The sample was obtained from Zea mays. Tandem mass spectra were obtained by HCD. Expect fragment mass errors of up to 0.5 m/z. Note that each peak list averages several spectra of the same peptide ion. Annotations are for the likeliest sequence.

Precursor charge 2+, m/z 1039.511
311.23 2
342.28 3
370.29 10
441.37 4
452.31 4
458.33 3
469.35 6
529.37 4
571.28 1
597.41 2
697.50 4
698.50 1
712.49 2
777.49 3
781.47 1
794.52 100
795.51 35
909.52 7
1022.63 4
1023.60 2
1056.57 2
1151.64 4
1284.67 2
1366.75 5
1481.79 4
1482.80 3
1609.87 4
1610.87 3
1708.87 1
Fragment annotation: 342.28 is a4, 370.29 is b4, 452.31 is b5-NH3, 458.33 is y4, 469.35 is b5, 529.37 is y5, 597.41 is b6, 697.50 is y7, 698.50 is y7 iso1, 712.49 is b7, 777.49 is y8-NH3, 781.47 is b8-H2O, 794.52 is y8, 795.51 is y8 iso1, 1022.63 is y10, 1023.60 is y10 iso1, 1056.57 is b10, 1284.67 is b12, 1366.75 is y13, 1481.79 is y14, 1482.80 is y14 iso1, 1609.87 is y15, 1610.87 is y15 iso1, 1708.87 is y16
Peptide candidates:
1) AGQLVQDSQELDPPAADAPR [0.99]
Formula: C87H140N26O33
Theoretical neutral mass: 2077.0076 Da
Explained intensity: 92%